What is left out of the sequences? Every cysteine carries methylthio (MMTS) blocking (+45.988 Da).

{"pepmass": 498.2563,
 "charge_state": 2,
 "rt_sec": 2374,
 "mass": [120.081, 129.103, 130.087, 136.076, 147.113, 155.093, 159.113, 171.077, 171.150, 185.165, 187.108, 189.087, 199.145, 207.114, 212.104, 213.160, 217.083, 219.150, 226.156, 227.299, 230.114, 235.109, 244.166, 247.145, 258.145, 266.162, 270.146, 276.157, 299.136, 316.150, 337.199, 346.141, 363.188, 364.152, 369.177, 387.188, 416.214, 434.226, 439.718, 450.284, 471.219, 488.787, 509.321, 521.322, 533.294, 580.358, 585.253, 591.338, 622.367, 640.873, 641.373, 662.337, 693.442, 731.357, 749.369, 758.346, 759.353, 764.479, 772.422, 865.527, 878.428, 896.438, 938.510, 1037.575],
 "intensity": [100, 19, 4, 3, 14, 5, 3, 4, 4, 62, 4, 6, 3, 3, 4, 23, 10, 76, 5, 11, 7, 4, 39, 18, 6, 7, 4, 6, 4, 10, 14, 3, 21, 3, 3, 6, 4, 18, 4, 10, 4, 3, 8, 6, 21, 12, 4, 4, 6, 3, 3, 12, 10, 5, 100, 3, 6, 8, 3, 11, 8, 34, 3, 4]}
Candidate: VFSEVASEK, 99%
Formula: C44H70N10O16 | Intensity explained: 62% | Backbone bonds with an ion: 8 of 8 | Precursor neutral mass: 994.498 Da
Peak assignments: 749.369 (y7), 120.081 (imm(F)), 219.150 (a2), 896.438 (y8), 363.188 (y3), 533.294 (y5), 129.103 (y1-18), 434.226 (y4), 247.145 (b2), 147.113 (y1), 662.337 (y6), 217.083 (SE internal), 316.150 (SEV internal), 878.428 (y8-18), 258.145 (y2-18), 276.157 (y2), 387.188 (SEVA internal), 189.087 (SE-28 internal), 731.357 (y7-18), 416.214 (y4-18), 130.087 (y1-17), 235.109 (FS internal), 439.718 (y8-18^2+), 346.141 (FSE-18 internal), 364.152 (FSE internal), 207.114 (FS-28 internal)

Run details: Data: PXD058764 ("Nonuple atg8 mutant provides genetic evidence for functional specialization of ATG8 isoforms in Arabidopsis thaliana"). The sample material stems from Arabidopsis thaliana. Recorded for this sample: strain: Col-0; material: seedlings, 7-day-old; extract: streptavidin pull-down of biotinylated proteins, on-bead trypsin digest. Proteins were digested with trypsin. Instrument used: Orbitrap Exploris 480. Fragmentation used: HCD.